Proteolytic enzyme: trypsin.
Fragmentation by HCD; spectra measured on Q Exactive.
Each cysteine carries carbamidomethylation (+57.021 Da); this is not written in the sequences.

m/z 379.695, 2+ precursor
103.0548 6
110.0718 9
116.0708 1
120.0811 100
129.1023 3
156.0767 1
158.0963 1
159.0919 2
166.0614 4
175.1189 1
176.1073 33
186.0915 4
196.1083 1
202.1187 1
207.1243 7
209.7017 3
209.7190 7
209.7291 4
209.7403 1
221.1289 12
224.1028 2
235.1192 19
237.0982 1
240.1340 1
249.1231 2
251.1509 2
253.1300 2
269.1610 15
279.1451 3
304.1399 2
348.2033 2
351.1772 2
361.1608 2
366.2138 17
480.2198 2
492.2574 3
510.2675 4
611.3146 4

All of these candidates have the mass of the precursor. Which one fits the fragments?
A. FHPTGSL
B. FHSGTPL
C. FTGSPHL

Choice C, FTGSPHL. b and y ions matched in the spectrum: 1 for A, 1 for B and 5 for C.

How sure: fairly high
Peak identities:
y2	269.1610
y3	366.2138
y5	510.2675
y6	611.3146
b2	249.1231
y2-H2O	251.1509
y3-H2O	348.2033
y5-H2O	492.2574
a2	221.1289
internal PH-CO	207.1243
internal PH	235.1192
immonium H	110.0718
immonium F	120.0811